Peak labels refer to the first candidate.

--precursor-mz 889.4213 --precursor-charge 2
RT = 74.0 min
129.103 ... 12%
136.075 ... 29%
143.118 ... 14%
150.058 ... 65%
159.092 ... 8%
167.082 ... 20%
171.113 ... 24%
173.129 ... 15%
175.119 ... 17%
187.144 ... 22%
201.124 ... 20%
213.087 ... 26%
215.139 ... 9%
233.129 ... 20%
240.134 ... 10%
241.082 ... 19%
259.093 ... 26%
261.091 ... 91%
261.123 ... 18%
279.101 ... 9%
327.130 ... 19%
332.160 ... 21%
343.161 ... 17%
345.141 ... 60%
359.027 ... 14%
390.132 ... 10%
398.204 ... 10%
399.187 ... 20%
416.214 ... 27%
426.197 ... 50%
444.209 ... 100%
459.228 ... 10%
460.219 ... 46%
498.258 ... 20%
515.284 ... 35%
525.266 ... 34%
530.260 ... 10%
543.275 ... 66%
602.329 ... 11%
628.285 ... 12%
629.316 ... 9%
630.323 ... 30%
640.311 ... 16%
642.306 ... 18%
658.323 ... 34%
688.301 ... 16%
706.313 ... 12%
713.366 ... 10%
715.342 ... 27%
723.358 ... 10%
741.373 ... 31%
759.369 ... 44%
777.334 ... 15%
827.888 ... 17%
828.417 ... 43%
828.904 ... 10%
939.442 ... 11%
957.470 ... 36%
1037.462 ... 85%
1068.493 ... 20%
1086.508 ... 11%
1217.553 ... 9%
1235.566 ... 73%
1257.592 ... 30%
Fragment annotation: y1+ +M = 150.058 | y2+ +E = 279.101 | y6+ = 706.313 | y7+ +A = 777.334 | y9+ +PY = 1037.462 | y11+ +PT = 1235.566 | b2+ +VT = 201.124 | b5+ +GAD = 444.209 | b6+ +V = 543.275 | b8+ +PT = 741.373 | b13+ = 1257.592 | y2-H2O+ = 261.091 | y3-H2O+ = 390.132 | y6-H2O+ = 688.301 | y11-H2O+ = 1217.553 | b3-H2O+ = 240.134 | b5-H2O+ = 426.197 | b6-H2O+ = 525.266 | b8-H2O+ = 723.358 | a2+ = 173.129 | a5+ = 416.214 | a6+ = 515.284 | int GL-CO = 143.118 | int GL = 171.113 | int PY-CO = 233.129 | int EE-H2O = 241.082 | int EE = 259.093 | int PY = 261.123 | int PYA = 332.160 | int GADV = 343.161 | int TGAD = 345.141 | int PYAQ = 460.219 | int PTPYA = 530.260 | int PYAQGL = 630.323 | int PTPYAQ = 658.323 | immonium Y = 136.075
Suggested sequence: VTGADVPTPYAQGLEEM [high, 99%]
Molecular formula: C77H120N18O28S; Calculated mass: 1776.8240 Da; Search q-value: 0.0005; Measured neutral mass: 1776.828 Da; Order not shown by the fragments: V1-T2, G3-D5, P7-T8, P9-Y10, Q12-G13, L14-E15

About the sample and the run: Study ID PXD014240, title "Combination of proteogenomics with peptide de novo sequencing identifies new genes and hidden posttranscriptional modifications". Species: Sordaria macrospora. Sample details: strain: R19027 (wild type); genotype: wild type; genome: PRJNA391581; material: mycelium; time: 7 days; medium: BMM liquid medium; method: trypsin digestion, pH 8. Enzyme used for proteolysis: trypsin.